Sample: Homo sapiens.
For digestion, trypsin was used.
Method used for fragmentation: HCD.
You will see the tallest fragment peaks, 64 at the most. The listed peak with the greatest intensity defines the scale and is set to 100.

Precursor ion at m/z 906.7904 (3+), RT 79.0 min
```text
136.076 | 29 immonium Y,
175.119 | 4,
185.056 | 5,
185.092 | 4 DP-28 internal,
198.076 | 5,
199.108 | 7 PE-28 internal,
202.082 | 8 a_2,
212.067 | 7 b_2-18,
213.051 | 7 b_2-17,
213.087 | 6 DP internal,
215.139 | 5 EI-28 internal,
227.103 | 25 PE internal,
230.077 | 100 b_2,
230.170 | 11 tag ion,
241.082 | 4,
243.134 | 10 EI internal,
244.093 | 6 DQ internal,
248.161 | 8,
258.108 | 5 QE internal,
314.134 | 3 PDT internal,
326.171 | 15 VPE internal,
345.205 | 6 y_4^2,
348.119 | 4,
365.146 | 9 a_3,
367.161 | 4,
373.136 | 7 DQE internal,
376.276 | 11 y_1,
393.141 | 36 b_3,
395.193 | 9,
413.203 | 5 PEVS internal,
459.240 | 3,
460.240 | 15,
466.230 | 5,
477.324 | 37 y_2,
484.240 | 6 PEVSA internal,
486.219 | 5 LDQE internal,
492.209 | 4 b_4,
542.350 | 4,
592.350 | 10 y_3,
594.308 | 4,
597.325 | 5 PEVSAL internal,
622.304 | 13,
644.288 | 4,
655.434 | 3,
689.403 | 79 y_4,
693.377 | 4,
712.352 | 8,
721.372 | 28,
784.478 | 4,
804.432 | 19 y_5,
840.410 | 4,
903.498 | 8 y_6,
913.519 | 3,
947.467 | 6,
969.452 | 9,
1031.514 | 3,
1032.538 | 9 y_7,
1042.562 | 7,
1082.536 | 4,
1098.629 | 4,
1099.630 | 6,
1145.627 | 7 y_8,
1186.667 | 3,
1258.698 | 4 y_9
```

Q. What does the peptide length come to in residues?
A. 22 amino acid residues.

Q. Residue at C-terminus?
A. K (lysine).

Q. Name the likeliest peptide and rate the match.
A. DNYVPEVSALDQEIIEVDPDTK(+229.16)
How sure: 99%

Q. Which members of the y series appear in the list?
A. y1, y2, y3, y4, y5, y6, y7, y8 and y9.